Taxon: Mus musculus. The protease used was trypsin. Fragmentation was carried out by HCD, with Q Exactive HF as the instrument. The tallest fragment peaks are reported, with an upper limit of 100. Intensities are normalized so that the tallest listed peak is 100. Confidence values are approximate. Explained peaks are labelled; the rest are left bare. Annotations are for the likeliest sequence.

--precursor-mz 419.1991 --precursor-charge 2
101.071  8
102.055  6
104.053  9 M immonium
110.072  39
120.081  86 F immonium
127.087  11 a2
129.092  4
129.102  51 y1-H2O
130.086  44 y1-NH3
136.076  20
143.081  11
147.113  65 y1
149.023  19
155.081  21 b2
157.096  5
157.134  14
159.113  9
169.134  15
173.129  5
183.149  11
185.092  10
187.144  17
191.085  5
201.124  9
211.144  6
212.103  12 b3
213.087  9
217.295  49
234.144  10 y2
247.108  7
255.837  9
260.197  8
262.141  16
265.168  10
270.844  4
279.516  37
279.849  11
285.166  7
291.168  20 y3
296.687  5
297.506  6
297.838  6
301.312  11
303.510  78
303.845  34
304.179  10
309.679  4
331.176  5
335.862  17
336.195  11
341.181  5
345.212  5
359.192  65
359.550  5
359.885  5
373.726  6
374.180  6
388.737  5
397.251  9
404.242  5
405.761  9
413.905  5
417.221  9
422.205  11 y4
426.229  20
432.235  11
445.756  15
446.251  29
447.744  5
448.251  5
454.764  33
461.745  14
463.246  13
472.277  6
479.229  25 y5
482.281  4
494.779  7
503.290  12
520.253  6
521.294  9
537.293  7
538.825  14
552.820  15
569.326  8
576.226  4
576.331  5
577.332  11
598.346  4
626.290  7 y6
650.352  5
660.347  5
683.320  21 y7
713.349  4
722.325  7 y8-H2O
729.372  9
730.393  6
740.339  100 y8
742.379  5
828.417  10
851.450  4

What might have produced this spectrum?
PGGFGMGSK
Estimated confidence: 99%

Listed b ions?
b2 and b3.

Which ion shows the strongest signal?
m/z 740.339 is assigned as y8, that is, the last 8 residues (GGFGMGSK), charge 1+.

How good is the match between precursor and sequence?
Error in ppm: -1.7 (calculated m/z 419.1998).

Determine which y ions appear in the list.
y1, y2, y3, y4, y5, y6, y7 and y8.